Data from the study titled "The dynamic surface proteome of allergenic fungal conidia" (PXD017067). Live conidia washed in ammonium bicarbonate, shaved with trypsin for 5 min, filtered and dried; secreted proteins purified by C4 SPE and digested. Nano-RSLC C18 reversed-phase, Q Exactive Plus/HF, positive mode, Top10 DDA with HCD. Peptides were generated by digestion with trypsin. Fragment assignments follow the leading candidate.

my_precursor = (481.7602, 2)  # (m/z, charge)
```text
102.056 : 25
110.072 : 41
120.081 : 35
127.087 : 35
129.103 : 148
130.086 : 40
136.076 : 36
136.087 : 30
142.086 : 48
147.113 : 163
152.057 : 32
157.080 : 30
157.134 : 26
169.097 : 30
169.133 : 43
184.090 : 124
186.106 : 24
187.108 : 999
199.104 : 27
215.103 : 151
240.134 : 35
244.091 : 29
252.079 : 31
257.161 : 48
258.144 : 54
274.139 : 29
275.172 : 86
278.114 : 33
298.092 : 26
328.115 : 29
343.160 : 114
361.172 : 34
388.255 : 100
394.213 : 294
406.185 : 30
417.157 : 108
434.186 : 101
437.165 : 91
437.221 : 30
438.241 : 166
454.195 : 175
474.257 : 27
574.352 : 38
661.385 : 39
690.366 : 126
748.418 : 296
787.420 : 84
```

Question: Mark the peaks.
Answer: y(1) +K 147.113, y(2) +Q 275.172, y(3) +L 388.255, y(5) +SV 574.352, y(6) +S 661.385, y(7) +S 748.418, b(2) +DV 215.103, y(1)-H2O 129.103, y(1)-NH3 130.086, y(2)-H2O 257.161, y(2)-NH3 258.144, a(2) 187.108, a(3) 274.139, int. VSSS 361.172

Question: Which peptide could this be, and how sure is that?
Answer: DVSSSVLQK
Estimated confidence: high

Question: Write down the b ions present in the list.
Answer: b2.

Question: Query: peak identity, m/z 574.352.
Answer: Peak at m/z 574.352, assigned y(5): the last 5 residues (SVLQK), charge 1+.

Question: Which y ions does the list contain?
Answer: y1, y2, y3, y5, y6 and y7.